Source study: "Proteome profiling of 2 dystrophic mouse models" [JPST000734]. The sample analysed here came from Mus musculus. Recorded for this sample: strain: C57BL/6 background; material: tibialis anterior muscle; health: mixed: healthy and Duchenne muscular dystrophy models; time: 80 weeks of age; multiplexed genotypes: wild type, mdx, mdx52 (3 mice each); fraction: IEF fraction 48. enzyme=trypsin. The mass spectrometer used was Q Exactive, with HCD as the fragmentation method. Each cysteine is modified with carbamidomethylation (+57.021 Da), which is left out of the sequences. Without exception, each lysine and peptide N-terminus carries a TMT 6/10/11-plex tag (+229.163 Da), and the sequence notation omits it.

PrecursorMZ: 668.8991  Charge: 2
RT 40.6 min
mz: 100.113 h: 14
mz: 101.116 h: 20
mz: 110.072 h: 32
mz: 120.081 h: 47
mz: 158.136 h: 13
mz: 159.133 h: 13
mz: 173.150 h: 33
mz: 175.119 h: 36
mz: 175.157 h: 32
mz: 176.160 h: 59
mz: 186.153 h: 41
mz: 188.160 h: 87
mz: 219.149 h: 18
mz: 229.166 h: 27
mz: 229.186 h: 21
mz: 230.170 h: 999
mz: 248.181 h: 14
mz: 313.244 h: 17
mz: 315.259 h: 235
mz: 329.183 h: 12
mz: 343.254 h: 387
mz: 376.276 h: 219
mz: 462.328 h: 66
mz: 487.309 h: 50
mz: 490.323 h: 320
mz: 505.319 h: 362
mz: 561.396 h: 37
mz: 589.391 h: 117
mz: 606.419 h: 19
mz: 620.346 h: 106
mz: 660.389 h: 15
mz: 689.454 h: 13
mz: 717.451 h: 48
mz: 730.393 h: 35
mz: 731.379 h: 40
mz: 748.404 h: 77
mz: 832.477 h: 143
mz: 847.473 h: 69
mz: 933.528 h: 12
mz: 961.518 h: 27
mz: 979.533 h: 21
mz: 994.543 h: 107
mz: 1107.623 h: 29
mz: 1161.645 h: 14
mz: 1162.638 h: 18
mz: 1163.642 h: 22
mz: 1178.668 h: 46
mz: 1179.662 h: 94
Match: LFVQDEK
Certainty: confident
Formula: C56[13C]8H103N11[15N]2O17
Share of listed intensity explained: 82%
Backbone bonds with an ion: 6 of 6
Source protein: Dipeptidyl peptidase 3 (Dpp3, Q99KK7)
Species: Mus musculus
Precursor neutral mass: 1335.784 Da
Peaks accounted for:
* 376.276 = y1
* 505.319 = y2
* 620.346 = y3
* 748.404 = y4
* 847.473 = y5
* 994.543 = y6
* 343.254 = b1
* 490.323 = b2
* 589.391 = b3
* 717.451 = b4
* 832.477 = b5
* 961.518 = b6
* 487.309 = y2-H2O
* 730.393 = y4-H2O
* 731.379 = y4-NH3
* 315.259 = a1
* 462.328 = a2
* 561.396 = a3
* 689.454 = a4
* 933.528 = a6
* 660.389 = precursor-NH3 2+
* 120.081 = imm. F
* 230.170 = intact tag